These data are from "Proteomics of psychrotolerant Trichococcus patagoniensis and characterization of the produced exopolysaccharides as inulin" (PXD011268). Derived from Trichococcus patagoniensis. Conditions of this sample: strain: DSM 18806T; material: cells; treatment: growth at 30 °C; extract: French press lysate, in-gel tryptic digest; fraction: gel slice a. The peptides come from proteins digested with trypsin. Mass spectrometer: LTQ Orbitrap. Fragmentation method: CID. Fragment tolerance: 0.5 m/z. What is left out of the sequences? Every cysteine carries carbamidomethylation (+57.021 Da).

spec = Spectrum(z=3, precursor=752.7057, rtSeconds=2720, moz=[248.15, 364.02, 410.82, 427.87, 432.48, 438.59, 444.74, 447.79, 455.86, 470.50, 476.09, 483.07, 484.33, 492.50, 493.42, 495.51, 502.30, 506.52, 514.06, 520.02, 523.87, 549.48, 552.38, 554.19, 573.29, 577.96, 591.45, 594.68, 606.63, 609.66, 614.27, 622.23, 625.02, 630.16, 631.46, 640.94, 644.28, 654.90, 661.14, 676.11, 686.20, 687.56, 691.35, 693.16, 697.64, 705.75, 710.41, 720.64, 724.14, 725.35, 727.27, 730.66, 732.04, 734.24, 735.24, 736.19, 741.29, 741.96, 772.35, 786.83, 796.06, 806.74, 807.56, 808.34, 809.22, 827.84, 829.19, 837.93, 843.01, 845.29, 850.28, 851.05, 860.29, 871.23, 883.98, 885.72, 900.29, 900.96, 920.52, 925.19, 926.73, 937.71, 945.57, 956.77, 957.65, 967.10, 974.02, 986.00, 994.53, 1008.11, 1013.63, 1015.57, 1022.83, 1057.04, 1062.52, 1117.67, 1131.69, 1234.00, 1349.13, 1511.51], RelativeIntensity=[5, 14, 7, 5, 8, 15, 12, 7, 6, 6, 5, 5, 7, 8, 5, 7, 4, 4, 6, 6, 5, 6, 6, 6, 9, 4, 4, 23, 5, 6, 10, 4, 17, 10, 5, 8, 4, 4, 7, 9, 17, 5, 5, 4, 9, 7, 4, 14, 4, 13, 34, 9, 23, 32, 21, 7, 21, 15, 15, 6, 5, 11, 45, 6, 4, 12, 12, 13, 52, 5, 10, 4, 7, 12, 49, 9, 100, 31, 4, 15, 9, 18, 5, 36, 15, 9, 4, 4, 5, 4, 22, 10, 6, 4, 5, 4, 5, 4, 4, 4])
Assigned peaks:
ion	m/z
y4-H2O+	484.33
y4+	502.30
y5+	630.16
y17+++ or y11-NH3++	676.11
y6+	727.27
y12++	741.96
y13++	807.56
y14++	843.01
y15++	900.29
y16++	956.77
y17++	1013.63
Suggested sequence: ETLLDAMDHPENYPQLTIR 99%
PTMs: none; Backbone bonds with an ion: 9 of 18; Residues whose order the peaks leave open: E1-T2, D8-Y13, L16-R19